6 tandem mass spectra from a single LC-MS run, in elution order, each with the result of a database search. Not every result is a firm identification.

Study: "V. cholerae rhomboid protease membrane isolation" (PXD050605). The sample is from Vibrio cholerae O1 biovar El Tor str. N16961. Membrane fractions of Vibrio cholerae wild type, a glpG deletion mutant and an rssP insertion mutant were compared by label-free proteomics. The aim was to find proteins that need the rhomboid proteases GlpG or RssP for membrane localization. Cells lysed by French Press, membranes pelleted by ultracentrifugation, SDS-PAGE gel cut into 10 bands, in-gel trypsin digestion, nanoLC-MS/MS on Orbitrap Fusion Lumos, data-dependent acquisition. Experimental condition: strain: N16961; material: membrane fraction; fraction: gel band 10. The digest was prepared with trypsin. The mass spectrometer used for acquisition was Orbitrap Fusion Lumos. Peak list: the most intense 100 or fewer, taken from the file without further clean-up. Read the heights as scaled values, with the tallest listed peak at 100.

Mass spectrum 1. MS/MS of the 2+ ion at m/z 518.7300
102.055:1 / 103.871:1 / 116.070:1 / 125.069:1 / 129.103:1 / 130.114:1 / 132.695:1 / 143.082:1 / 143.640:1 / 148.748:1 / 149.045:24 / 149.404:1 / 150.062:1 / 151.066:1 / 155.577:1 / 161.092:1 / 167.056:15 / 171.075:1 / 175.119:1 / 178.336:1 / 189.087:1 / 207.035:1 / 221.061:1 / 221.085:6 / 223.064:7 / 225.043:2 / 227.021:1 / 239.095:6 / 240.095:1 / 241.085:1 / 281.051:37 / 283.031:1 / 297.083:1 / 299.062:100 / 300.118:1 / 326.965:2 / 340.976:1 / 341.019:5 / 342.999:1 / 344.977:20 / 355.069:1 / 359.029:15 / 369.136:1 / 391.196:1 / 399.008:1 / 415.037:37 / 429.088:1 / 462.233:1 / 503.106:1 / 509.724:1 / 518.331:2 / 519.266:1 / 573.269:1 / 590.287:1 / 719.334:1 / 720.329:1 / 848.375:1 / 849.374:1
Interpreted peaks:
  102.055 imm(E)
  161.092 a2
  171.075 b2-H2O
  175.119 y1
  189.087 b2
  300.118 b3-H2O
  391.196 y3
  462.233 y4
  509.724 precursor-H2O 2+
  573.269 y5-NH3
  590.287 y5
  719.334 y6
  848.375 y7
  849.374 y7 13C
Suggested sequence: STEEQASER - 70%; else something unlisted - 30%
Precursor neutral mass: 1035.445 Da

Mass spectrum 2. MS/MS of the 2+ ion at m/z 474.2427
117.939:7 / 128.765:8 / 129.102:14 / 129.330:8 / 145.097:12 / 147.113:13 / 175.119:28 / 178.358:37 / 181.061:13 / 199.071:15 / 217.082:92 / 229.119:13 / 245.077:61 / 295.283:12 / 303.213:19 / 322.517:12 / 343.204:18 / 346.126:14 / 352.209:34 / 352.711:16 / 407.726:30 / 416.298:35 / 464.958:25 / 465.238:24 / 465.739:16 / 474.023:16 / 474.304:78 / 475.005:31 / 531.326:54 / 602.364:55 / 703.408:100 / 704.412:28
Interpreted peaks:
  175.119 y1
  217.082 a2
  229.119 internal DI
  245.077 b2
  303.213 y2
  343.204 y6-H2O 2+
  346.126 b3
  352.209 y6 2+
  352.711 y6 2+ 13C
  407.726 y7-H2O 2+
  416.298 y3
  465.238 precursor-H2O 2+
  465.739 precursor-H2O 2+ 13C
  531.326 y4
  602.364 y5
  703.408 y6
  704.412 y6 13C
Suggested sequence: DETADIKR - 99%
Mods: none; Molecular formula: C38H66N12O16; Bonds covered: 6 of 7; Precursor neutral mass: 946.471 Da; Order taken from the database: D1-E2

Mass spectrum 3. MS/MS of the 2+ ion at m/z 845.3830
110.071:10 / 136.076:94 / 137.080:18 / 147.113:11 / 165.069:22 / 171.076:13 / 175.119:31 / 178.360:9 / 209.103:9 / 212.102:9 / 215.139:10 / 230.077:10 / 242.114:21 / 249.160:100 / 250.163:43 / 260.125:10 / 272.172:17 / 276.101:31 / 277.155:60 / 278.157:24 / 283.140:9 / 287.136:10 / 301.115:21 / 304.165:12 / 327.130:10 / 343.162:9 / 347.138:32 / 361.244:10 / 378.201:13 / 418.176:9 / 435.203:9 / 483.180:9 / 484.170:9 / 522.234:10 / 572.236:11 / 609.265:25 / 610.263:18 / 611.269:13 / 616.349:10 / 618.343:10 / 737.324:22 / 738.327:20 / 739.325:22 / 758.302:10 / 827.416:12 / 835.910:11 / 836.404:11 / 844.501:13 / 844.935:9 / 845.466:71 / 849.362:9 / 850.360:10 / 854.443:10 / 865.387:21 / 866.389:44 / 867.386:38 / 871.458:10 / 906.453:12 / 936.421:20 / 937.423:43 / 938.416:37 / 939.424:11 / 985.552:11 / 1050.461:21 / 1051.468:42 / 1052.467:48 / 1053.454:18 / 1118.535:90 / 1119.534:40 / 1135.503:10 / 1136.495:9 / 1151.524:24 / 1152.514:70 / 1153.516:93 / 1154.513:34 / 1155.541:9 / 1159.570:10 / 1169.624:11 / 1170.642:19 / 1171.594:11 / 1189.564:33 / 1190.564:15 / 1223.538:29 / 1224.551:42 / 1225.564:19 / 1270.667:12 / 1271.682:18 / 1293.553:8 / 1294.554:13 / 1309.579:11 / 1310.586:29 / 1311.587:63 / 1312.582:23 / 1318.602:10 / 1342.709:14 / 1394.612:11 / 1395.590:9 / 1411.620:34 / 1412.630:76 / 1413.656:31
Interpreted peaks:
  147.113 y1
  301.115 b3
  361.244 y3
  483.180 b5-H2O
  484.170 b5-NH3
  572.236 b6
  618.343 y6
  906.453 y9
  1118.535 y11
  1119.534 y11 13C
  1189.564 y12
  1190.564 y12 13C
  1318.602 y13
Suggested sequence: ANN(+0.98)AEAPDSSNAADTLK - 75%; else AN(+0.98)NAEAPDSSNAADTLK - 15%
Localization is not certain.
Precursor neutral mass: 1688.751 Da

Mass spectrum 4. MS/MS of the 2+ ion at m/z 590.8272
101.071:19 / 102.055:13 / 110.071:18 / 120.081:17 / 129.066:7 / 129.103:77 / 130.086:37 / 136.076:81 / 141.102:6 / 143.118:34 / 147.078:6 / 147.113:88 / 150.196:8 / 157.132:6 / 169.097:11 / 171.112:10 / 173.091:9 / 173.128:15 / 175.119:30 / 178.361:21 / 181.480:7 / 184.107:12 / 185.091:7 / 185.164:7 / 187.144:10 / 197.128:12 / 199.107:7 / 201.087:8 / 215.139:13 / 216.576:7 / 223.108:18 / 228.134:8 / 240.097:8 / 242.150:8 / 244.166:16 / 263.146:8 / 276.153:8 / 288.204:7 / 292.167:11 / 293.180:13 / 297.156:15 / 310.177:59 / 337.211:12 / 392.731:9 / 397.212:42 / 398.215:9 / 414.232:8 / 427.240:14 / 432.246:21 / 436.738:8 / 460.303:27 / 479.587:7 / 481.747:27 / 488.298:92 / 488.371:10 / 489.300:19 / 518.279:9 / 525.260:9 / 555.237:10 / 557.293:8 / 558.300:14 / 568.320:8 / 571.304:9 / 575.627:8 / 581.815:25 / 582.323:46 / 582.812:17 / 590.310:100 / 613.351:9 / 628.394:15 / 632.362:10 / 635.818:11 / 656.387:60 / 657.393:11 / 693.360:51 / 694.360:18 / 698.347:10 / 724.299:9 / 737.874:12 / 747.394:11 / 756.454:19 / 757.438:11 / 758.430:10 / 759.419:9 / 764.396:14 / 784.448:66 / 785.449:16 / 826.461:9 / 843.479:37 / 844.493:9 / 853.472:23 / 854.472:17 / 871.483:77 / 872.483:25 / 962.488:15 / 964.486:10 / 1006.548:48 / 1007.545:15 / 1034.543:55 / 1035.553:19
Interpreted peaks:
  101.071 imm(Q)
  120.081 imm(F)
  129.103 y1-H2O
  130.086 y1-NH3
  136.076 imm(Y)
  141.102 internal PA-CO
  147.113 y1
  169.097 internal PA
  292.167 y2-H2O
  293.180 b5 2+
  297.156 internal PAQ
  310.177 y2
  392.731 b7 2+
  397.212 y3
  398.215 y3 13C
  427.240 b8-H2O 2+
  460.303 a4
  488.298 b4
  489.300 b4 13C
  525.260 y4
  568.320 b5-NH3
  581.815 precursor-H2O 2+
  582.323 precursor-NH3 2+
  628.394 a6
  656.387 b6
  657.393 b6 13C
  693.360 y6
  694.360 y6 13C
  756.454 a7
  784.448 b7
  785.449 b7 13C
  853.472 b8-H2O
  854.472 b8-H2O 13C
  871.483 b8
  872.483 b8 13C
  1006.548 y9-H2O
  1007.545 y9-H2O 13C
  1034.543 b9
  1035.553 b9 13C
Suggested sequence: RAFIPAQSYK - 99%
Mods: none; Molecular formula: C55H85N15O14; Bonds covered: 6 of 9; Precursor neutral mass: 1179.640 Da; Order taken from the database: R1-I4

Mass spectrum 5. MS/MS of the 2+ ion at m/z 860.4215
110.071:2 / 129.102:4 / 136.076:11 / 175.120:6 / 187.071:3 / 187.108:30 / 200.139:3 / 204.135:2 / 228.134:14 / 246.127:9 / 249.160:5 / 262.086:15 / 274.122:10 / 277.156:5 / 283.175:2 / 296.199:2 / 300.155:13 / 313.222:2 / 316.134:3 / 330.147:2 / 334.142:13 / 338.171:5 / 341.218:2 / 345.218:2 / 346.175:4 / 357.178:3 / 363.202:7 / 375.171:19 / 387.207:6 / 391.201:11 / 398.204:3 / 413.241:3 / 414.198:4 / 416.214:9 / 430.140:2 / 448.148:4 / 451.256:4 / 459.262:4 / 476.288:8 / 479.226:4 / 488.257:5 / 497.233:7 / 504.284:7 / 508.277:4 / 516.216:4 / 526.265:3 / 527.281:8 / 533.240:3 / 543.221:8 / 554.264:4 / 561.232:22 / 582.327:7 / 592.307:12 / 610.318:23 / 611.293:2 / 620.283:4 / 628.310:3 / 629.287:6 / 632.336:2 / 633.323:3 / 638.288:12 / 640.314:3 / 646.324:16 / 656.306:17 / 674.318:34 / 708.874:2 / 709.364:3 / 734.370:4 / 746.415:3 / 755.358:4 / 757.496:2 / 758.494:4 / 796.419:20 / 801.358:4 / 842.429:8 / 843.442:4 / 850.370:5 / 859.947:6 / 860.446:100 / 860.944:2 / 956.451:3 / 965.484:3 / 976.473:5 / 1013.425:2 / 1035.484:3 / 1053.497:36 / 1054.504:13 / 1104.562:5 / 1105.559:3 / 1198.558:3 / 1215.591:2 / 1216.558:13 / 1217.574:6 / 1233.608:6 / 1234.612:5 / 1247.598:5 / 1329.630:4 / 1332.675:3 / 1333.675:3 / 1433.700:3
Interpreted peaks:
  110.071 imm(H)
  129.102 y1-H2O
  136.076 imm(Y)
  187.108 y2-NH3
  200.139 a3
  204.135 y2
  228.134 b3
  363.202 a4
  391.201 b4
  398.204 y4-H2O
  414.198 internal PSTQ
  416.214 y4
  476.288 a5
  504.284 b5
  638.288 internal PSTQSH
  640.314 y6
  956.451 y9
  1035.484 y10-H2O
  1053.497 y10
  1054.504 y10 13C
  1198.558 y11-H2O
  1216.558 y11
  1329.630 y12
Suggested sequence: GGIYLYPSTQSHPN(+0.98)GK - 50%; else something unlisted - 50%
Precursor neutral mass: 1718.828 Da

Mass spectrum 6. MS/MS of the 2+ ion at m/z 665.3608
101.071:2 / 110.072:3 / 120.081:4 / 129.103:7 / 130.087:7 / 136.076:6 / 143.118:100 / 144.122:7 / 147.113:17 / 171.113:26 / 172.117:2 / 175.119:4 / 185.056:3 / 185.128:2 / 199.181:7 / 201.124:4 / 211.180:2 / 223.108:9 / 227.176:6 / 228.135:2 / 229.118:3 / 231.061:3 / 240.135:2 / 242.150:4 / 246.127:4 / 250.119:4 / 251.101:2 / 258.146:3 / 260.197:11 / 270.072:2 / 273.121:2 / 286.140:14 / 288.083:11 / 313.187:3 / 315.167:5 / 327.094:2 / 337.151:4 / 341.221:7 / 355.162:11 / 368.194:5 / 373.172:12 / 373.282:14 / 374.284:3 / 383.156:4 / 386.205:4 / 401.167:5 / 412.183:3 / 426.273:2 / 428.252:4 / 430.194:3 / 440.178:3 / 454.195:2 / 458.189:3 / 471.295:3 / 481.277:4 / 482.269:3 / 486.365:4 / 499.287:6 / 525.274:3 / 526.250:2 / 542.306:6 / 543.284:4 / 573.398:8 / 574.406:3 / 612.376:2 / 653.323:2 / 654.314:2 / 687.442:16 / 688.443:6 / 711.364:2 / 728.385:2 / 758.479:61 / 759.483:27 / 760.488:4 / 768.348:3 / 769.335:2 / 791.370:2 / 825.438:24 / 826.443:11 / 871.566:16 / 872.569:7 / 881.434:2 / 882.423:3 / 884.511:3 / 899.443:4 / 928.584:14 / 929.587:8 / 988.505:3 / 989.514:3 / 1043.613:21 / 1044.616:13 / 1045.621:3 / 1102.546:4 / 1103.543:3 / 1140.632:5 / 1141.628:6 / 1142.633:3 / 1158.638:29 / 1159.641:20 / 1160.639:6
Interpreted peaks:
  136.076 imm(Y)
  175.119 y1
  199.181 a2
  227.176 b2
  341.221 b3
  525.274 y5-NH3
  542.306 y5
  711.364 y6-NH3
  728.385 y6
  825.438 y7
  826.443 y7 13C
  988.505 y8
  989.514 y8 13C
  1102.546 y9
  1103.543 y9 13C
Suggested sequence: LLNYPWPGNVR selected as M+1 - 90%
Mods: none; Molecular formula: C63H93N17O15; Bonds covered: 6 of 10; Precursor neutral mass: 1328.707 Da (M+1 peak); Order taken from the database: P7-V10